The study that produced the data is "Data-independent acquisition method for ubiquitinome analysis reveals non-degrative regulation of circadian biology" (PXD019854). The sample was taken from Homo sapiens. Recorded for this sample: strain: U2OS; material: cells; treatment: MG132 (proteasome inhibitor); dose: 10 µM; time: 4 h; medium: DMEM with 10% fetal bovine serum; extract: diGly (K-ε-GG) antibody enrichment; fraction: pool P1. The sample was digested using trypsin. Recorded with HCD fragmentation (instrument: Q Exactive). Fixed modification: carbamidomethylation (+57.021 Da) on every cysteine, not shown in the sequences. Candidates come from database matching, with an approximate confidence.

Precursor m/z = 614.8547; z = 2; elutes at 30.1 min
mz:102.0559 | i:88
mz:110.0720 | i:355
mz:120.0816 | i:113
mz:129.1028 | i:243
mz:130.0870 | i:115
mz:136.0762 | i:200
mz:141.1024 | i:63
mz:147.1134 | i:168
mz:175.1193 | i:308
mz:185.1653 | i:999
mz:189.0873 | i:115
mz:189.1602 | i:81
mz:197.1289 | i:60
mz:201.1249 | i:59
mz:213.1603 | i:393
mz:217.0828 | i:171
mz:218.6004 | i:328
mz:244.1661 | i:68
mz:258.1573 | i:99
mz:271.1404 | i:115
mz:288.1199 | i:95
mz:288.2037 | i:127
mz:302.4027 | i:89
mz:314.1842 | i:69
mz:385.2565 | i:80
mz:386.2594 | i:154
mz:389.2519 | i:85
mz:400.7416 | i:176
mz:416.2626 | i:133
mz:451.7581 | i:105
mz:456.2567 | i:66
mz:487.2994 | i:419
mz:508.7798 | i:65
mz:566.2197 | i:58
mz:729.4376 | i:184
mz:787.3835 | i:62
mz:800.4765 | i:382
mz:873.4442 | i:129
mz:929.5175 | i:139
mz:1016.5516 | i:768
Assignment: LVSEAK(+114.04)AQLR
Probability correct: 0.99
Modifications: a diglycine remnant of ubiquitin on K6; Elemental formula: C52H93N17O17; Error: +1.1 ppm; Intensity explained: 62%; Bond coverage: 8 of 9; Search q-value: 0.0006; From protein: Glypican-1 (GPC1, P35052); Neutral mass: 1227.695 Da
Labelled peaks: 102.0559 = Imm-E, 175.1193 = y1, 185.1653 = a2, 189.0873 = SE-CO internal, 213.1603 = b2, 217.0828 = SE internal, 288.1199 = SEA internal, 288.2037 = y2, 314.1842 = AK(+114.04) internal, 400.7416 = y6^2, 416.2626 = y3, 456.2567 = y7-H2O^2, 487.2994 = y4, 508.7798 = y8^2, 729.4376 = y5, 800.4765 = y6, 929.5175 = y7, 1016.5516 = y8